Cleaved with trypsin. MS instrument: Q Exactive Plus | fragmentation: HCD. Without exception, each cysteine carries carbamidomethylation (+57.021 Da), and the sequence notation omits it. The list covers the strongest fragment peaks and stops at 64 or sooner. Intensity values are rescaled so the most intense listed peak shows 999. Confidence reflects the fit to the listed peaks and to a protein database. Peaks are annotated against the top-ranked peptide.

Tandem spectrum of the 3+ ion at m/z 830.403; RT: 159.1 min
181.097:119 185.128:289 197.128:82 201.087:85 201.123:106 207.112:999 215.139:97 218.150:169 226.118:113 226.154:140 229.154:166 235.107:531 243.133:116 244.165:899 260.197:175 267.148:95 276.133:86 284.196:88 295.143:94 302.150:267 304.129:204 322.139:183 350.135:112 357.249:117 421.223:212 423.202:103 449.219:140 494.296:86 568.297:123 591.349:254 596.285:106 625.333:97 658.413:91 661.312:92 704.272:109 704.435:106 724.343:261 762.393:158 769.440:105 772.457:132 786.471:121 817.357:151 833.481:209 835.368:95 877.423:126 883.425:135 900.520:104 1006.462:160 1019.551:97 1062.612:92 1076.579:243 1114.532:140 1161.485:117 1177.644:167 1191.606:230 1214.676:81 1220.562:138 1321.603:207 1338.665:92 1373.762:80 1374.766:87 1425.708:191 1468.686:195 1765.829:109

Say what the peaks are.
- y2 +AK, 218.150
- y4 +YI, 494.296
- y5 +M, 625.333
- y6 +H, 762.393
- y7 +D, 877.423
- y8 +E, 1006.462
- y10 +DV, 1220.562
- y11 +T, 1321.603
- y11²⁺, 661.312
- y12 +F, 1468.686
- y15 +PTV, 1765.829
- y15²⁺, 883.425
- b3 +PGF, 302.150
- b4 +F, 449.219
- b5 +F, 596.285
- b6 +Q, 724.343
- y2-NH3, 201.123
- a4, 421.223
- internal FFQ, 423.202

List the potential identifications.
1. PGFFFQPTVFTDVEDHMYIAK: very strong

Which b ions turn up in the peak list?
b3, b4, b5 and b6.

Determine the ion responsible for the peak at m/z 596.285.
Assignment for m/z 596.285: b5, i.e. the first 5 residues (PGFFF), charge 1+.